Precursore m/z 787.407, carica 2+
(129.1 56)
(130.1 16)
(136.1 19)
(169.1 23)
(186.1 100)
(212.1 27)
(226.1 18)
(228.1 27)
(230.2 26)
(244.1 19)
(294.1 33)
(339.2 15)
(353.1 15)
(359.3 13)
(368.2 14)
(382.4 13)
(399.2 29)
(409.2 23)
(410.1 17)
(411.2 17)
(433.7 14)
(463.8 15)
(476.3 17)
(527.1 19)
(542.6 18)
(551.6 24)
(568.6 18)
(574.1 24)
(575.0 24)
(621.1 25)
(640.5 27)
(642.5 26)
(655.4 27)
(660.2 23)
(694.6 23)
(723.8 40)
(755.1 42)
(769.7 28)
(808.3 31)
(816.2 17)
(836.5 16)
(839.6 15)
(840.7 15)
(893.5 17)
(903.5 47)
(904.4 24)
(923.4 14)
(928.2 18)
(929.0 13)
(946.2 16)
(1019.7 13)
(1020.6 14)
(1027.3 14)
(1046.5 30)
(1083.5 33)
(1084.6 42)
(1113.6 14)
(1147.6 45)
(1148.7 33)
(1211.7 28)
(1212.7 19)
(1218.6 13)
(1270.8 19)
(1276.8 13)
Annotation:
y(2): 294.1
y(8): 903.5
y(10): 1147.6
y(11): 1218.6
b(2): 186.1
y(1)-H2O: 129.1
b(2)-NH3: 169.1
b(4)-NH3: 339.2
a(5): 399.2
b(5)-H2O or y(3): 409.2
y(8) isotope: 904.4
y(10) isotope: 1148.7
Suggested sequence: GQIGAPM(ox)PGKVIDM(ox)K
Conf.: 99%
Mods: oxidation on M7 and oxidation on M14
Molecular formula: C67H116N18O21S2
Intensity explained: 29%
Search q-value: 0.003
Species: Xenopus laevis
Neutral mass: 1572.799 Da
Residues the ladder does not order: G1-Q2, I3-G4, P6-M7, P8-D13, M14-K15

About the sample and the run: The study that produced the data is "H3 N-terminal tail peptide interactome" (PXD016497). Sample species: Xenopus laevis. Sample conditions: material: egg extract; extract: biotinylated H3.3 N-terminal tail peptide pull-down, streptavidin beads. Proteolysis was carried out with trypsin. The fragmentation method was HCD, and the measurements were made on Orbitrap Fusion. Expect fragment mass errors of up to 0.5 m/z.